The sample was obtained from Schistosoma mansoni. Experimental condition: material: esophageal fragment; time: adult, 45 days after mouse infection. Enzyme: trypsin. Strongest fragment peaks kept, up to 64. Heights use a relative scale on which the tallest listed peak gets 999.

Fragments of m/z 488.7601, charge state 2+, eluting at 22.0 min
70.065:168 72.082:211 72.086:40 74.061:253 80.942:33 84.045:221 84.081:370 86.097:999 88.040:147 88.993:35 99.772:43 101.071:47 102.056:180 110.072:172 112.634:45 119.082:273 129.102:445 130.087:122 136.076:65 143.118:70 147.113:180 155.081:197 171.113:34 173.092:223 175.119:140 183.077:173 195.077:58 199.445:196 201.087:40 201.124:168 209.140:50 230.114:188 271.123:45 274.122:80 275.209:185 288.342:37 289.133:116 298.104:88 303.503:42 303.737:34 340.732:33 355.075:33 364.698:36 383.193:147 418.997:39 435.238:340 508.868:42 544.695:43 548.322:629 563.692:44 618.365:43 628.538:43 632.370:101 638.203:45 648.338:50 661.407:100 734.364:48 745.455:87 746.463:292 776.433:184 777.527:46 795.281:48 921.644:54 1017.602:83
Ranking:
1. EADILC[+57.0215]KK (confidence 0.99)
Modifications: carbamidomethylation on C6
Molecular formula: C41H73N11O14S
Monoisotopic mass: 975.5059 Da
Error: -0.3 ppm
Share of listed intensity explained: 52%
Backbone bonds with an ion: 6 of 7
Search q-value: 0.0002
Protein: Glucose-6-phosphate 1-dehydrogenase (A0A5K4F9P4)
Measured neutral mass: 975.506 Da
Interpreted peaks: 86.097 = immonium L/I; 548.322 = y4+; 129.102 = y1-H2O+; 84.081 = immonium K-NH3; 435.238 = y3+; 173.092 = a2+; 84.045 = immonium E-H2O; 275.209 = y2+; 776.433 = y6+; 102.056 = a1+; 147.113 = y1+; 183.077 = b2-H2O+; 88.040 = immonium D; 130.087 = y1-NH3+; 661.407 = y5+; 298.104 = b3-H2O+; 201.087 = b2+